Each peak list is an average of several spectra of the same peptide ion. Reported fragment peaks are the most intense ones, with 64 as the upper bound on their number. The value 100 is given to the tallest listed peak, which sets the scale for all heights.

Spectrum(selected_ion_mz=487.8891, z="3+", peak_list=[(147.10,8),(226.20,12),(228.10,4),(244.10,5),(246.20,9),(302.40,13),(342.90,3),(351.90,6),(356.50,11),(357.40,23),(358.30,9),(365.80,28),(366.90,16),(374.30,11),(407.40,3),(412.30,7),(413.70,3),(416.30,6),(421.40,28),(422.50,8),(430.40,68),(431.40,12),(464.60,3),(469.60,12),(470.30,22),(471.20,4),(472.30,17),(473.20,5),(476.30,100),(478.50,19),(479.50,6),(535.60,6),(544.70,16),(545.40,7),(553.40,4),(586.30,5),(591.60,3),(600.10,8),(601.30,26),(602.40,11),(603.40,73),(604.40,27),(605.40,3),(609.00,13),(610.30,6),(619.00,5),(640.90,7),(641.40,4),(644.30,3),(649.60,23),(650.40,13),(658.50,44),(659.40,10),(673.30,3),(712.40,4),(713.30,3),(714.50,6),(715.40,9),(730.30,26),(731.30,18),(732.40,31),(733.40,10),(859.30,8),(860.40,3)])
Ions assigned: 147.10 y1, 226.20 b2, 246.20 y2, 302.40 y5 2+, 365.80 b6 2+, 374.30 y3, 421.40 b7-H2O 2+, 430.40 b7 2+, 472.30 b4, 473.20 b4 M+1, 553.40 y9 2+, 586.30 y5-NH3, 601.30 b5, 602.40 b5 M+1, 603.40 y5, 604.40 y5 M+1, 609.00 b10 2+, 619.00 y10 2+, 658.50 b11 2+, 712.40 b6-H2O, 715.40 y6-NH3, 730.30 b6, 732.40 y6, 733.40 y6 M+1, 859.30 b7, 860.40 b7 M+1
Match: KPMDEEENDQVK [firm]
Modified residues: none | Formula: C59H96N16O25S | Calculated mass: 1460.6453 Da | Intensity explained: 54%

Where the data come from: organism=Gallus gallus. Which fragmentation method? CID. Fragment masses are of low resolution, good to about 0.5 m/z.